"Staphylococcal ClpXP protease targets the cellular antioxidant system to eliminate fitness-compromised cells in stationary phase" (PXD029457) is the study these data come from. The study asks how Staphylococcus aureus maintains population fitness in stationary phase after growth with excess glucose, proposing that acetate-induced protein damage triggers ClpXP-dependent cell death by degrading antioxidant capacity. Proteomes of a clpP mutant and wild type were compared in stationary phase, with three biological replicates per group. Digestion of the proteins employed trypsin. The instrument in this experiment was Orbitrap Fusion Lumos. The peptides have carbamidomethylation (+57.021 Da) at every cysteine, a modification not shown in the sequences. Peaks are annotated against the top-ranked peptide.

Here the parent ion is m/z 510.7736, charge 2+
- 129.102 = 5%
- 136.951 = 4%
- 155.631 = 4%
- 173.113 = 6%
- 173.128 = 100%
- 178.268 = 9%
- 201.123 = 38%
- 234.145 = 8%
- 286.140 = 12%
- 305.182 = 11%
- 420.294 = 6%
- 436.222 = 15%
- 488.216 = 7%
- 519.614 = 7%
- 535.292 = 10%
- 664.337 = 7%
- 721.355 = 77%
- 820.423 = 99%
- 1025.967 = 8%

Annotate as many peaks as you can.
| m/z | ion |
|---|---|
| 129.102 | y1-H2O |
| 173.128 | a2 |
| 201.123 | b2 |
| 234.145 | y2 |
| 286.140 | int(VGE) |
| 305.182 | y3 |
| 436.222 | y4 |
| 535.292 | y5 |
| 664.337 | y6 |
| 721.355 | y7 |
| 820.423 | y8 |

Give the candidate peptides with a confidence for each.
* SIVGEVMASK: very high, 99%